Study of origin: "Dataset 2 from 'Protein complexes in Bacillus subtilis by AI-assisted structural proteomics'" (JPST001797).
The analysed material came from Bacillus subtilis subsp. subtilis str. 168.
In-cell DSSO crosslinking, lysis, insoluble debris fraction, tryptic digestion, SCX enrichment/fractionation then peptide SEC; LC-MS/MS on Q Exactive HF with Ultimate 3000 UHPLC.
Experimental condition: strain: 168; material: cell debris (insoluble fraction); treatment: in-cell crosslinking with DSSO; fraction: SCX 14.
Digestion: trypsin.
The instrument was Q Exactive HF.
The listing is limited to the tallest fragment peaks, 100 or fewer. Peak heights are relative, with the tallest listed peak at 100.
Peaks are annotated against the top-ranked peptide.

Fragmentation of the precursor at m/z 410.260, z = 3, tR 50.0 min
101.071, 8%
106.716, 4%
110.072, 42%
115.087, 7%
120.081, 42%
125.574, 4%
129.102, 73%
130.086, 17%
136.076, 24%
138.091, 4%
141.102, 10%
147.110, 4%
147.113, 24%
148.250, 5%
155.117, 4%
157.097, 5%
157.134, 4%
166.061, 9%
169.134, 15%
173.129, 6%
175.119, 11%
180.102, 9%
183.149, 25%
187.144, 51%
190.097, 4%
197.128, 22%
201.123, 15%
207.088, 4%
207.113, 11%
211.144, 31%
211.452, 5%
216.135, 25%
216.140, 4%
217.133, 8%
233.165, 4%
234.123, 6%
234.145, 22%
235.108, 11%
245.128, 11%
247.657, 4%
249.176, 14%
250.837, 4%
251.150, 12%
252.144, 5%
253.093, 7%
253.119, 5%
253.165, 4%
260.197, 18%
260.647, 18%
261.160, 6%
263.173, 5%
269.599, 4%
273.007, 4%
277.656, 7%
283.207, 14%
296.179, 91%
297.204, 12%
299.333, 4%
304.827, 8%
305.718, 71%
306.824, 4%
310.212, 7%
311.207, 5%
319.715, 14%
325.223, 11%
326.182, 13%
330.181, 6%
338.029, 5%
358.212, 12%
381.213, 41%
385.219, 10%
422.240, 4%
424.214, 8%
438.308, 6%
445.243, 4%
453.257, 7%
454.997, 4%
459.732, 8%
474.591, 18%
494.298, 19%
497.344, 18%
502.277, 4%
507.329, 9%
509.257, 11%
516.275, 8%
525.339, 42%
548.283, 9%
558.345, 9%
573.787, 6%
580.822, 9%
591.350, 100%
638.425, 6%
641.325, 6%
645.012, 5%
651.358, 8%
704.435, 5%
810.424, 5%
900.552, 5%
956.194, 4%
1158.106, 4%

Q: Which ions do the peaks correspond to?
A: 147.113 [y1] | 234.145 [y2] | 381.213 [y3] | 494.298 [y4] | 591.350 [y5] | 296.179 [y5^2] | 704.435 [y6] | 900.552 [y8] | 558.345 [y10^2] | 201.123 [b2] | 525.339 [b5] | 263.173 [b5^2] | 638.425 [b6] | 319.715 [b6^2] | 129.102 [y1-18] | 130.086 [y1-17] | 216.135 [y2-18] | 311.207 [b3-18] | 507.329 [b5-18] | 173.129 [a2] | 497.344 [a5] | 310.212 [int. PVI] | 325.223 [int. KPV] | 358.212 [int. PLF] | 438.308 [int. KPVI] | 445.243 [int. PLFS] | 120.081 [immonium F]

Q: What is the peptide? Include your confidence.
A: ISKPVIPLFSK, high